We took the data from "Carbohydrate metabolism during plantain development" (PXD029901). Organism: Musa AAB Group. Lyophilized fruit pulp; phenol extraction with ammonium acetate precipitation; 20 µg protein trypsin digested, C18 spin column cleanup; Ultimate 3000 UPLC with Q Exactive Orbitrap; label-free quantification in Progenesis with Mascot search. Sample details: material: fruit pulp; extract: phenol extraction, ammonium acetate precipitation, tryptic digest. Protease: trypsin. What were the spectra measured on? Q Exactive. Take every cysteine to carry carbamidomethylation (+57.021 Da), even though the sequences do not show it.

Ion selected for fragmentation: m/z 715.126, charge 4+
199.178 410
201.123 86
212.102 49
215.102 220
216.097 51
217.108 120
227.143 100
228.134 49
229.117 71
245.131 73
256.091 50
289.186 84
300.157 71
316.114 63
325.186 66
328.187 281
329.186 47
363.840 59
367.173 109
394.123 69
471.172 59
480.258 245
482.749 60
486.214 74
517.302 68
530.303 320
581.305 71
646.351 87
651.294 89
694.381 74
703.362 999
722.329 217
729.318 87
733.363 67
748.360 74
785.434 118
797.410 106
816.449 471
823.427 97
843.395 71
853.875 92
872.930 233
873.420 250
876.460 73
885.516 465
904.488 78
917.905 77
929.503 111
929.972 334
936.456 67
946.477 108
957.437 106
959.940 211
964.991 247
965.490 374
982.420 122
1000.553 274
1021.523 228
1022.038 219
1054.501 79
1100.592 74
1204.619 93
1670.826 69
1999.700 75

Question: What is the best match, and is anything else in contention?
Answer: AASHITLECALQTHPNIAIIGEEVAAK
P(correct): 99%

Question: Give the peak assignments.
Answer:
* 201.123 = y2-NH3
* 212.102 = b3-H2O
* 289.186 = y3
* 300.157 = internal-IGE
* 316.114 = internal-GEE
* 325.186 = internal-PNI
* 367.173 = b4
* 480.258 = b5
* 517.302 = y5
* 581.305 = b6
* 646.351 = y6
* 694.381 = b7
* 703.362 = y7
* 816.449 = y8
* 823.427 = b8
* 872.930 = b16++
* 929.503 = y26+++
* 964.991 = b18++
* 965.490 = b18++ iso1
* 1000.553 = y10
* 1021.523 = b19++
* 1054.501 = b10

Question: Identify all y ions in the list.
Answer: y3, y5, y6, y7, y8, y10 and y26.